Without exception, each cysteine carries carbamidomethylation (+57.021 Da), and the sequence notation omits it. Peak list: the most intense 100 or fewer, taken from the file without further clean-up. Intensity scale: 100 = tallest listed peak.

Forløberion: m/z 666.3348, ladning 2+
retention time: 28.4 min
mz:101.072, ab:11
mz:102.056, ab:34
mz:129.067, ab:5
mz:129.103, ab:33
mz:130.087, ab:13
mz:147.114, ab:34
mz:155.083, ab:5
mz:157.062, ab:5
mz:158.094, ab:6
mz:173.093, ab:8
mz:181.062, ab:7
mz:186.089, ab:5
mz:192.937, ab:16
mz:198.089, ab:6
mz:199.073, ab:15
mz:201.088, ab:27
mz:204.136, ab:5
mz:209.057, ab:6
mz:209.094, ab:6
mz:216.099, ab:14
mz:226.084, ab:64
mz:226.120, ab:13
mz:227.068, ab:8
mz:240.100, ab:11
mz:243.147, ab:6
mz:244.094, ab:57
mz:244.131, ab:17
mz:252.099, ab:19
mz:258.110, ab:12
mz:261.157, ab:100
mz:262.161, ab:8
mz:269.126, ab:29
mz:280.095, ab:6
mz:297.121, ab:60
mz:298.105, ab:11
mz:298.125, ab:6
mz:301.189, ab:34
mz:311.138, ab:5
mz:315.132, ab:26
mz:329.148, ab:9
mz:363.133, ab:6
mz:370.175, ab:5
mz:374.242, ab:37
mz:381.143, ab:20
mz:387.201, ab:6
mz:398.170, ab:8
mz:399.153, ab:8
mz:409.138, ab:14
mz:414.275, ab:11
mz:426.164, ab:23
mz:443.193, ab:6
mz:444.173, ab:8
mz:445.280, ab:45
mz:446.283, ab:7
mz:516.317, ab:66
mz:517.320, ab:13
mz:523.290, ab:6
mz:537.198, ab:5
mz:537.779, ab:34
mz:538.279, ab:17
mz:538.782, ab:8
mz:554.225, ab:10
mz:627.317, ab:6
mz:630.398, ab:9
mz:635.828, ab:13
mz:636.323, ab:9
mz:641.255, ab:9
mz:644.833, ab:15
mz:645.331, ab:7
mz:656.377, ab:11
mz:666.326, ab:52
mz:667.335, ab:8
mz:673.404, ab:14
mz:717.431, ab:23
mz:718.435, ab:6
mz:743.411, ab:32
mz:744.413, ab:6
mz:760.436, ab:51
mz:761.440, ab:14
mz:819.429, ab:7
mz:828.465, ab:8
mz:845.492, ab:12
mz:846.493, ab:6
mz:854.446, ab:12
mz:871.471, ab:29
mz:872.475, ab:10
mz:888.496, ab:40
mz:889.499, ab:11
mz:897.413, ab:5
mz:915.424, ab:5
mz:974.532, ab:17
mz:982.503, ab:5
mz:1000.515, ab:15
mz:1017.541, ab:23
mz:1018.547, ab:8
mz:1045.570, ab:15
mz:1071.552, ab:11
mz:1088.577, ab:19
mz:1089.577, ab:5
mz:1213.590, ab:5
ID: ENAEQSR[+0.9840]AAINK (prob. 0.99)
Elemental formula: C53H90N18O22 | Calculated mass: 1330.6477 Da | Precursor mass error: +5.5 ppm | Intensity explained: 66% | Species: Homo sapiens
Identified fragments:
y1	147.114
y2	261.157
y3	374.242
y4	445.280
y5	516.317
y6	673.404
y7	760.436
y8	888.496
y9	1017.541
y10	1088.577
b2	244.094
b3	315.132
b4	444.173
y1-H2O	129.103
y1-NH3	130.087
y2-H2O	243.147
y2-NH3	244.131
y6-NH3	656.377
y7-NH3	743.411
y8-NH3	871.471
y9-NH3	1000.515
y10-NH3	1071.552
b2-H2O	226.084
b2-NH3	227.068
b3-H2O	297.121
b3-NH3	298.105
b4-H2O	426.164
b5-H2O	554.225
b6-H2O	641.255
a1	102.056
a2	216.099
int. NA-CO	158.094
int. AE-CO	173.093
int. NA	186.089
int. AE	201.088
int. EQ-H2O	240.100
int. EQ	258.110
int. AEQ-H2O	311.138
int. AEQ	329.148
int. SR[+0.9840]AA	387.201
int. NAEQ	443.193
imm. Q	101.072
y2 M+1	262.161
b3-H2O M+1	298.125
y4 M+1	446.283
y5 M+1	517.320
y7-NH3 M+1	744.413
y7 M+1	761.440
y8-NH3 M+1	872.475
y8 M+1	889.499
y9 M+1	1018.547
y10 M+1	1089.577

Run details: This sample is of Homo sapiens origin. Sample details: material: saliva; clinical group: healthy; fraction: 5. Digestion protease: trypsin. Fragmented by HCD.